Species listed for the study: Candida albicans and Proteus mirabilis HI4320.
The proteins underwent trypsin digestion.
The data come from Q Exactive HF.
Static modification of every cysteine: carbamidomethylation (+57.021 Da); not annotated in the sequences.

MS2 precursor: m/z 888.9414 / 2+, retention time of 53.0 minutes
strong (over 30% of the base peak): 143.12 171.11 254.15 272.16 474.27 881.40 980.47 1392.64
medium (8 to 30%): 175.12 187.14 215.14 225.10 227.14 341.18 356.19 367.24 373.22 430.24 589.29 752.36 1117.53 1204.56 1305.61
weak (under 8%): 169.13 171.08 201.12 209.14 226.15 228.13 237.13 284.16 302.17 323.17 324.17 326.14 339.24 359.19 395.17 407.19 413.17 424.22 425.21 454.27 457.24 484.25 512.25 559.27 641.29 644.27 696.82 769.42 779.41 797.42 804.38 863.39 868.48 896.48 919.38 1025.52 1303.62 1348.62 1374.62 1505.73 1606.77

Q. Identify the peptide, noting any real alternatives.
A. GITISTSHVEYDTPTR (confidence 99%)

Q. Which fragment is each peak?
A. 143.12 a2, 171.11 b2, 175.12 y1, 187.14 internal-IT-CO, 201.12 internal-IS, 209.14 internal-HV-CO, 215.14 internal-IT, 225.10 internal-SH, 237.13 internal-HV, 254.15 b3-H2O, 272.16 b3, 284.16 internal-TIS-H2O, 302.17 internal-TIS, 324.17 internal-SHV, 326.14 internal-TSH, 356.19 y3-NH3, 367.24 b4-H2O, 373.22 y3, 425.21 internal-TSHV, 454.27 b5-H2O, 457.24 y4-NH3, 474.27 y4, 559.27 y9++, 589.29 y5, 696.82 y12++, 752.36 y6, 769.42 a8, 779.41 b8-H2O, 797.42 b8, 863.39 y7-H2O, 868.48 a9, 881.40 y7, 896.48 b9, 980.47 y8, 1025.52 b10, 1117.53 y9, 1204.56 y10, 1303.62 b12, 1305.61 y11, 1374.62 y12-H2O, 1392.64 y12, 1505.73 y13, 1606.77 y14

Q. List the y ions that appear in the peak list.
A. y1, y3, y4, y5, y6, y7, y8, y9, y10, y11, y12, y13 and y14.

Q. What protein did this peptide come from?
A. Elongation factor Tu (tufB, B4F1I0, Proteus mirabilis), residues 60 to 75.